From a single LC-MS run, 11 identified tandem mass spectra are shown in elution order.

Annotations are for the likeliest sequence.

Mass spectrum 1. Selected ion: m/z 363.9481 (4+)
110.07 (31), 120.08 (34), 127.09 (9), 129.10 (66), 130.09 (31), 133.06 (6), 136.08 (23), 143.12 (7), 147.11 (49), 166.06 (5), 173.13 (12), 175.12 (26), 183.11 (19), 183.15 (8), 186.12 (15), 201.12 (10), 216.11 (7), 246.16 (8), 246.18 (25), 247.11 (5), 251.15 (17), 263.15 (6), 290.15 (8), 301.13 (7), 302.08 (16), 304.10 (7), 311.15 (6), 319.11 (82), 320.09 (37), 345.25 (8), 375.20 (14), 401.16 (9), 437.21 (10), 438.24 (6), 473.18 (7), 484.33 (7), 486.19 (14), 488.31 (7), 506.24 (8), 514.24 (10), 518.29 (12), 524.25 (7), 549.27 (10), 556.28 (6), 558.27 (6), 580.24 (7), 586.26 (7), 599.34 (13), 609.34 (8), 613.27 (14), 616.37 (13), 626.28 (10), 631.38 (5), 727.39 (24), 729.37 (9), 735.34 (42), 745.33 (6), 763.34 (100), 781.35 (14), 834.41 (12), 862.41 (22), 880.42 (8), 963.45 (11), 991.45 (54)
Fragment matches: 147.11 = y1 +K, 246.18 = y2 +V, 345.25 = y3 +V, 173.13 = y3^2, 781.35 = b7, 880.42 = b8 +V, 129.10 = y1-18, 130.09 = y1-17, 626.28 = b6-18, 763.34 = b7-18, 862.41 = b8-18, 991.45 = b9-18, 201.12 = a2, 110.07 = immonium H
Assignment: EVDKGDHVEVVVK (confidence 0.90)

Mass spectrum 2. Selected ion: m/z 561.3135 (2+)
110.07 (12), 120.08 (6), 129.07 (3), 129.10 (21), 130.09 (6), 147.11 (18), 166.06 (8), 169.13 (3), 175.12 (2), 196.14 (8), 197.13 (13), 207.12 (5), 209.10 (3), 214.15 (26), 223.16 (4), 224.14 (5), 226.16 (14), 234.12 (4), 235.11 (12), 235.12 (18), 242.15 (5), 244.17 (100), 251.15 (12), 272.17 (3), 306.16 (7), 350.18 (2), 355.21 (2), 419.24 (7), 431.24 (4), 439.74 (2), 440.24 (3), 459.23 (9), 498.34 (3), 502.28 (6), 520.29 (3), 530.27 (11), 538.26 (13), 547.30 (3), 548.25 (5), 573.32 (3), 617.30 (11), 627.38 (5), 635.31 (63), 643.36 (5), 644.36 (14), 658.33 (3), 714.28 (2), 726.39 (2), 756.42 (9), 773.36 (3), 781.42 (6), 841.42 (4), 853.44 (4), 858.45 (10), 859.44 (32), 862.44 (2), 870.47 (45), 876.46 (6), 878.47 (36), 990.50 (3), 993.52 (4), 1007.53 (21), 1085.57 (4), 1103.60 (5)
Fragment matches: 175.12 = y1 +R, 272.17 = y2 +P, 498.34 = y4 +II, 627.38 = y5 +E, 756.42 = y6 +E, 870.47 = y7 +N, 1007.53 = y8 +H, 251.15 = b2 +LH, 853.44 = y7-17, 990.50 = y8-17, 223.16 = a2, 110.07 = immonium H
Assignment: LHNEEIIPR selected as M+1 (confidence 0.90)

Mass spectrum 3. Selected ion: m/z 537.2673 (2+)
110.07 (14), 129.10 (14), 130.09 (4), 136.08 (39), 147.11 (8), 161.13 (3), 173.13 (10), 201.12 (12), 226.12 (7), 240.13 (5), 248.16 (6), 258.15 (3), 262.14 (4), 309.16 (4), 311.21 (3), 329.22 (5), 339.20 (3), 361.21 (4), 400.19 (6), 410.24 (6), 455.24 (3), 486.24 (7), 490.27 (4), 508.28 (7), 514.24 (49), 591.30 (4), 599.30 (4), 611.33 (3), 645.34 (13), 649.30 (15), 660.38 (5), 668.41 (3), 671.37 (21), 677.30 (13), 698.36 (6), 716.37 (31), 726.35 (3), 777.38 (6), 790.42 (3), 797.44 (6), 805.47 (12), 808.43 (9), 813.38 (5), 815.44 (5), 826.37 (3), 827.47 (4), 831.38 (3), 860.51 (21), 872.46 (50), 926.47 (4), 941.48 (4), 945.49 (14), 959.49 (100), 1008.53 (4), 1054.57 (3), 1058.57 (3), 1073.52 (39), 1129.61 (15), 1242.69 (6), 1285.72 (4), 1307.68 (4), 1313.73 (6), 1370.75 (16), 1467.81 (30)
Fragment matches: 147.11 = y1 +K, 248.16 = y2 +T, 591.30 = y5 +DVE, 777.38 = y6 +W, 826.37 = b7, 129.10 = y1-18, 130.09 = y1-17, 1073.52 = precursor
Assignment: (-17.03)-QGKWDVETK (confidence 0.90)
Likely also present: ISGVAHFVDK (2+), giving 201.12 = b2, 258.15 = b3, 262.14 = y2, 361.21 = y3, 508.28 = y4, 645.34 = y5, 716.37 = y6, 815.44 = y7, 872.46 = y8, 926.47 = b9, 959.49 = y9

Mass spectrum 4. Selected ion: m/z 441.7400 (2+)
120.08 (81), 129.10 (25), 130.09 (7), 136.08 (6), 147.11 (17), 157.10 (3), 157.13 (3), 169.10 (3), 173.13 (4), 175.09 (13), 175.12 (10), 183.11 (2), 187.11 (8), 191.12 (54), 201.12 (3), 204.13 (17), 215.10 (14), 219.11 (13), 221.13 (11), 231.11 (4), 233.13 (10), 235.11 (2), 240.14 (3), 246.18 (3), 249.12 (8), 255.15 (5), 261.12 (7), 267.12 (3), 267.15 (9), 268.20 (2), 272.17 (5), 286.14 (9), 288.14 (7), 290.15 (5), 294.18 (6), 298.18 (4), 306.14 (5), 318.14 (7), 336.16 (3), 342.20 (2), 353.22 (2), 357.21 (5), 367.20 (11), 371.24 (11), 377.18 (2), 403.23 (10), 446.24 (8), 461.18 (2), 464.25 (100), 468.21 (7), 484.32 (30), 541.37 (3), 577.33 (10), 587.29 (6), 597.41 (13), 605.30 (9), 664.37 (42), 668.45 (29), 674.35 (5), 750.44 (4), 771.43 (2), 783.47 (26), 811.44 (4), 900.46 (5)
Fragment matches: 147.11 = y1 +K, 204.13 = y2 +G, 367.20 = y3 +Y, 464.25 = y4 +P, 577.33 = y5 +L, 664.37 = y6 +S, 811.44 = y7 +F, 219.11 = b2 +AF, 306.14 = b3 +S, 129.10 = y1-18, 130.09 = y1-17, 187.11 = y2-17, 446.24 = y4-18, 288.14 = b3-18, 191.12 = a2, 173.13 = internal SL-28, 183.11 = internal SL-18, 201.12 = internal SL, 233.13 = internal PY-28, 235.11 = internal FS, 261.12 = internal PY, 298.18 = internal SLP, 318.14 = internal PYG, 120.08 = immonium F, 136.08 = immonium Y
Assignment: AFSLPYGK (confidence 0.99)
Likely also present: VDALLVPR (2+), giving 175.12 = y1, 215.10 = b2, 272.17 = y2, 286.14 = b3, 371.24 = y3, 484.32 = y4, 597.41 = y5, 668.45 = y6, 783.47 = y7

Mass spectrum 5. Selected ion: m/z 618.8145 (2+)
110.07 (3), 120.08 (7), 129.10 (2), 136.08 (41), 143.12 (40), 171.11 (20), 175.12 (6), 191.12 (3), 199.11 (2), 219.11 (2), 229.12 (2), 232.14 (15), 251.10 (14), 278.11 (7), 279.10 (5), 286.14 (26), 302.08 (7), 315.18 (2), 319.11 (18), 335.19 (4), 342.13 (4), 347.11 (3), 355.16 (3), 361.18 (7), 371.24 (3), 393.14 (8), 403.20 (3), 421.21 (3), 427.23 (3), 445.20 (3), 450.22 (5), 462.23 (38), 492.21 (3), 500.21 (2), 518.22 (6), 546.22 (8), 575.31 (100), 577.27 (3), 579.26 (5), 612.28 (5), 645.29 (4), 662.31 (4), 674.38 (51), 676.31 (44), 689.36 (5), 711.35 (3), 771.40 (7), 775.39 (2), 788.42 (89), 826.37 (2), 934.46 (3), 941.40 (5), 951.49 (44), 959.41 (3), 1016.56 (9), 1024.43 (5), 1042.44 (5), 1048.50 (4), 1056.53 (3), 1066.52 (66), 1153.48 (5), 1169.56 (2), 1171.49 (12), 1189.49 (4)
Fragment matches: 175.12 = y1 +R, 232.14 = y2 +G, 361.18 = y3 +E, 462.23 = y4 +T, 575.31 = y5 +I, 674.38 = y6 +V, 788.42 = y7 +N, 951.49 = y8 +Y, 1066.52 = y9 +D, 171.11 = b2 +GL, 286.14 = b3 +D, 662.31 = b6 +YNV, 445.20 = y4-17, 771.40 = y7-17, 934.46 = y8-17, 1048.50 = y9-18, 546.22 = b5-17, 645.29 = b6-17, 143.12 = a2, 229.12 = internal LD, 251.10 = internal DY-28, 278.11 = internal YN, 279.10 = internal DY, 393.14 = internal DYN, 492.21 = internal DYNV, 136.08 = immonium Y
Assignment: GLDYNVITEGR (confidence 0.99)

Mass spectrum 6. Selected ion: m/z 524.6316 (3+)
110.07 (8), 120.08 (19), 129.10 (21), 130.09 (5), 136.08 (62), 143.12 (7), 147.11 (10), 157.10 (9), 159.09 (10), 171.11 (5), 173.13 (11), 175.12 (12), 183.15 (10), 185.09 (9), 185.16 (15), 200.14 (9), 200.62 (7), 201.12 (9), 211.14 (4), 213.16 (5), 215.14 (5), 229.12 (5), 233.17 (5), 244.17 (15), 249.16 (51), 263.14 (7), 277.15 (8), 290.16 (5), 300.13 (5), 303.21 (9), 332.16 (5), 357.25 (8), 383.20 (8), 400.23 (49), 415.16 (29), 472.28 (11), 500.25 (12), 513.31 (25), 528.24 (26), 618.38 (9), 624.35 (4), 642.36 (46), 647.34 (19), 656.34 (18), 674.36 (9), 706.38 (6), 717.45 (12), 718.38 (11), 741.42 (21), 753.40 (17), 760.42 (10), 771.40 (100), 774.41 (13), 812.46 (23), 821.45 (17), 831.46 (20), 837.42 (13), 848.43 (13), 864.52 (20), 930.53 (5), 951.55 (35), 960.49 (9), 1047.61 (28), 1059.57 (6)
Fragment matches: 175.12 = y1 +R, 400.23 = y3 +PQ, 200.62 = y3^2, 513.31 = y4 +I, 642.36 = y5 +E, 741.42 = y6 +V, 812.46 = y7 +A, 647.34 = b5, 760.42 = b6 +I, 831.46 = b7 +A, 930.53 = b8 +V, 1059.57 = b9 +E, 383.20 = y3-17, 624.35 = y5-18, 120.08 = immonium F
Assignment: FKEEIIAVEIPQR (confidence 0.99)

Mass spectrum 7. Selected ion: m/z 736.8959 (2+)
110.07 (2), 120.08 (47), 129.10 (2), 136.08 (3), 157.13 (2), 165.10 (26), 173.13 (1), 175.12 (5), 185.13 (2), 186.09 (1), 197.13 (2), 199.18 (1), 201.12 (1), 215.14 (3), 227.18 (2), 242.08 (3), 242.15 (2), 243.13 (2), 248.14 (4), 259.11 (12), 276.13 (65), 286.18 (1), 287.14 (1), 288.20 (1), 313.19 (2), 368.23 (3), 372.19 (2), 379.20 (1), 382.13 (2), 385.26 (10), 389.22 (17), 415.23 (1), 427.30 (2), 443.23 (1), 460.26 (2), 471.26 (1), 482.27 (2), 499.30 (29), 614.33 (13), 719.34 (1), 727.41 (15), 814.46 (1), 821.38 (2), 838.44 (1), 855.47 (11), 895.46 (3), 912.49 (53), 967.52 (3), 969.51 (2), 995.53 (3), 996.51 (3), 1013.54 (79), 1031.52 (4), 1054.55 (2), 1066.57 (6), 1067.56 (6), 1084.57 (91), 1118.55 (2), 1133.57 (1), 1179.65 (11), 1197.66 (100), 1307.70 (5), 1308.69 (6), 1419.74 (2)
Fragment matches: 175.12 = y1 +R, 288.20 = y2 +L, 385.26 = y3 +P, 499.30 = y4 +N, 614.33 = y5 +D, 727.41 = y6 +L, 855.47 = y7 +Q, 912.49 = y8 +G, 1013.54 = y9 +T, 1084.57 = y10 +A, 1197.66 = y11 +L, 276.13 = b2 +FQ, 389.22 = b3 +L, 460.26 = b4 +A, 368.23 = y3-17, 482.27 = y4-17, 838.44 = y7-17, 895.46 = y8-17, 995.53 = y9-18, 996.51 = y9-17, 1066.57 = y10-18, 1067.56 = y10-17, 1179.65 = y11-18, 1307.70 = y12-18, 1308.69 = y12-17, 259.11 = b2-17, 372.19 = b3-17, 443.23 = b4-17, 248.14 = a2, 157.13 = internal LA-28, 185.13 = internal LA, 242.15 = internal QL, 286.18 = internal LAT, 287.14 = internal TGQ, 313.19 = internal QLA, 120.08 = immonium F
Assignment: FQLATGQLDNPLR (confidence 0.99)

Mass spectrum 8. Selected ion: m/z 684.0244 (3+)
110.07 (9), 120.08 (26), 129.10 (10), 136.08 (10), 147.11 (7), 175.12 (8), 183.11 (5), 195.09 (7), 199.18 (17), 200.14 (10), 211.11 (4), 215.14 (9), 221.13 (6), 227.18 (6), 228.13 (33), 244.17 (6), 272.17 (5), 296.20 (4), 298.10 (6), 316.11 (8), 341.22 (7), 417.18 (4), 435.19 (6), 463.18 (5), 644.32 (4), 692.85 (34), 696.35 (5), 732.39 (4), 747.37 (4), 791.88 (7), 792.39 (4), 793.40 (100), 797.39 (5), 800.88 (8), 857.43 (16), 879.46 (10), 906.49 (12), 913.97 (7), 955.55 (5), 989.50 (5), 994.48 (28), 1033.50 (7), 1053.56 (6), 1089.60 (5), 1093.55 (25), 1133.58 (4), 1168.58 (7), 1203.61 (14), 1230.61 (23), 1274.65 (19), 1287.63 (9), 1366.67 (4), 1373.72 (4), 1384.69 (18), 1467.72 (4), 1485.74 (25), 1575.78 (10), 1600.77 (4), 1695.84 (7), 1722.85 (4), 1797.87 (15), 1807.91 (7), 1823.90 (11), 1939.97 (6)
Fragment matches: 147.11 = y1 +K, 1033.50 = y8, 1203.61 = y10 +GL, 1274.65 = y11 +A, 1373.72 = y12 +V, 1575.78 = y14 +SD, 1722.85 = y15 +F, 1823.90 = y16 +T, 227.18 = b2 +II, 129.10 = y1-18, 199.18 = a2, 120.08 = immonium F
Assignment: IITFSDVAGLEEEKEELK (confidence 0.90)

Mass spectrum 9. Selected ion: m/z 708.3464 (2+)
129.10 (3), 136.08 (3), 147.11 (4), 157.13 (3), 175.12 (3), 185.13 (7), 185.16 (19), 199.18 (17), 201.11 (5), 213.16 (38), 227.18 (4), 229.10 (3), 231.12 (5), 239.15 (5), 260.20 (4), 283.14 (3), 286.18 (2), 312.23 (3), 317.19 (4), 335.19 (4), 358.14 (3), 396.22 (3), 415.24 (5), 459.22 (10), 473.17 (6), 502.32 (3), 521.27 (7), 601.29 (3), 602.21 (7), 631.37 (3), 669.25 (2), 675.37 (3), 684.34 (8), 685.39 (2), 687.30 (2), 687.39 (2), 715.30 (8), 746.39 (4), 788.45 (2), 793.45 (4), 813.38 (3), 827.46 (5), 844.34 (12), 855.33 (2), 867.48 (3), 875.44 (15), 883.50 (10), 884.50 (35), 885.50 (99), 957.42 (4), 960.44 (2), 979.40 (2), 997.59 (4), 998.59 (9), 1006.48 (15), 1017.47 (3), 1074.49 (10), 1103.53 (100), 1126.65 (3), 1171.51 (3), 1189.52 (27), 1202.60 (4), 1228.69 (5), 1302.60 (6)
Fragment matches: 147.11 = y1 +K, 335.19 = y3 +TS, 521.27 = y4 +W, 684.34 = y5 +Y, 813.38 = y6 +E, 960.44 = y7 +F, 1017.47 = y8 +G, 1074.49 = y9 +G, 1189.52 = y10 +D, 1302.60 = y11 +L, 227.18 = b2 +IL, 129.10 = y1-18, 1171.51 = y10-18, 199.18 = a2, 136.08 = immonium Y
Assignment: ILDGGFEYWTSK (confidence 0.99)
Likely also present: VLVPMEDEIEIK (2+), giving 213.16 = b2, 260.20 = y2, 312.23 = b3, 502.32 = y4, 631.37 = y5, 746.39 = y6, 875.44 = y7, 1006.48 = y8, 1103.53 = y9, 1202.60 = y10

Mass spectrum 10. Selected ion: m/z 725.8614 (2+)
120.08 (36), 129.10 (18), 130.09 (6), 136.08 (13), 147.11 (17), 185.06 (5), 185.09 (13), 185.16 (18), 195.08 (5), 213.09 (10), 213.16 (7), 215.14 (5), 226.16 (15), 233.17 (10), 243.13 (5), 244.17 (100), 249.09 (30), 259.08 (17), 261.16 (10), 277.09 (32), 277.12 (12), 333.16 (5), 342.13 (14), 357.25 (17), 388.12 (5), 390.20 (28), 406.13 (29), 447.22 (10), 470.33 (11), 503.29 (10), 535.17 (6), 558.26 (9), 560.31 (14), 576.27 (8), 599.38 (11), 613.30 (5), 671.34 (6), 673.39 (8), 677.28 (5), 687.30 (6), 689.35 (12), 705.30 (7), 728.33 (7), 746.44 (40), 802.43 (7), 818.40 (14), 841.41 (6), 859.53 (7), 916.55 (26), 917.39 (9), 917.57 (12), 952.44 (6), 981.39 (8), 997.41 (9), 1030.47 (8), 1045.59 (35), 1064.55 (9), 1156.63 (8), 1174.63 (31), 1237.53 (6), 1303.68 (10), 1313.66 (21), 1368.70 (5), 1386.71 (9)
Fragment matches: 147.11 = y1 +K, 244.17 = y2 +P, 357.25 = y3 +L, 470.33 = y4 +L, 599.38 = y5 +E, 746.44 = y6 +F, 859.53 = y7 +I, 916.55 = y8 +G, 1045.59 = y9 +E, 1174.63 = y10 +E, 1303.68 = y11 +E, 277.09 = b2 +M(+15.99)E, 406.13 = b3 +E, 535.17 = b4 +E, 981.39 = b8, 129.10 = y1-18, 130.09 = y1-17, 226.16 = y2-18, 1156.63 = y10-18, 213.09 = b2-64, 259.08 = b2-18, 342.13 = b3-64, 388.12 = b3-18, 917.39 = b8-64, 1030.47 = b9-64, 249.09 = a2, 215.14 = internal EL-28, 233.17 = internal IF-28, 243.13 = internal EL, 261.16 = internal IF, 277.12 = internal FE, 390.20 = internal IFE, 447.22 = internal EGIF, 503.29 = internal IFEL, 120.08 = immonium F
Assignment: M(+15.99)EEEGIFELLPK (confidence 0.99)

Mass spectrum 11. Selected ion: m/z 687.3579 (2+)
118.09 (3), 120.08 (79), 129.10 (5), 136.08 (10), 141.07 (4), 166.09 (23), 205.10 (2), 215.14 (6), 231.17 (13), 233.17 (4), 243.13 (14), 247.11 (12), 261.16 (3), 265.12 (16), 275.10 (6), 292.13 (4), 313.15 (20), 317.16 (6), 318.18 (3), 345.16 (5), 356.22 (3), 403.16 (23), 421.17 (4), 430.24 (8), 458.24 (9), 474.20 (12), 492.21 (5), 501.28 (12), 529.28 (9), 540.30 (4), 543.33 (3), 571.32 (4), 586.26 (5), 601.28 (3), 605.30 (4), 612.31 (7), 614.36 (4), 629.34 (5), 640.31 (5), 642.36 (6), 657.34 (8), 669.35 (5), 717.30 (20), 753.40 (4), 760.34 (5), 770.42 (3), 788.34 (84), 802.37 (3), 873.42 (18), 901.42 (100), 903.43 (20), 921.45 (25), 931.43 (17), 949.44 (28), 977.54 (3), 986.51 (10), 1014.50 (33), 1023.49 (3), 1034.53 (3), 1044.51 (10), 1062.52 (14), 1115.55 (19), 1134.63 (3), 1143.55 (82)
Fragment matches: 118.09 = y1 +V, 231.17 = y2 +L, 586.26 = b6, 717.30 = b7 +M, 788.34 = b8 +A, 901.42 = b9 +I, 1014.50 = b10 +L, 1143.55 = b11 +E, 760.34 = a8, 873.42 = a9, 986.51 = a10, 1115.55 = a11, 356.22 = internal ILE, 403.16 = internal AEMA
Assignment: RGDGAEMAILELV (confidence 0.99)

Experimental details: Proteins were subjected to digestion with trypsin. The data come from Orbitrap Exploris 480.